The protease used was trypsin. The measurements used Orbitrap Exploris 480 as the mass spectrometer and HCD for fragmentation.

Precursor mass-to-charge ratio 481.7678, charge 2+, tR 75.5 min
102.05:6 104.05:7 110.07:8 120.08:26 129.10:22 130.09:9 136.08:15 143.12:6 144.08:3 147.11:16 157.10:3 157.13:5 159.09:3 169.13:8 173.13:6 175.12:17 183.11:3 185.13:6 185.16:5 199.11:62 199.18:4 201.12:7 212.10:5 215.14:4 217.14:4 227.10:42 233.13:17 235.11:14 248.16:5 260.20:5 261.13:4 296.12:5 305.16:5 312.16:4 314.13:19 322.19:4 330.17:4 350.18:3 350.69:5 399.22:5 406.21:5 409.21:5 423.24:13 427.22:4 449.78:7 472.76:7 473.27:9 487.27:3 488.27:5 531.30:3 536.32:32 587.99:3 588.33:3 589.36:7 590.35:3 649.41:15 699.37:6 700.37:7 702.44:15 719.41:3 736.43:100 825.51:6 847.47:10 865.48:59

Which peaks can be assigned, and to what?
ion	m/z
y1	175.12
y2	322.19
y3	423.24
y4	536.32
y5	649.41
y6	736.43
y7	865.48
b2	227.10
b3	314.13
b4	427.22
y2-NH3	305.16
y3-NH3	406.21
y6-NH3	719.41
y7-H2O	847.47
b3-H2O	296.12
b4-H2O	409.21
a2	199.11
a4	399.22
parent-H2O(2+)	472.76
internal-SI-CO	173.13
internal-SI-H2O	183.11
internal-SI	201.12
internal-IT	215.14
internal-ESI-H2O	312.16
internal-ESI	330.17
E immonium	102.05
F immonium	120.08

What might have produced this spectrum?
PESIITFR
ID confidence: 0.99
Could also be: none found

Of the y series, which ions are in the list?
y1, y2, y3, y4, y5, y6 and y7.

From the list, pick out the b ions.
b2, b3 and b4.

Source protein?
Bacterial outer membrane protein (BT_1391, Q8A7Y3, Bacteroides thetaiotaomicron), residues 272 to 279 (not unique: other genes encoding it, 19).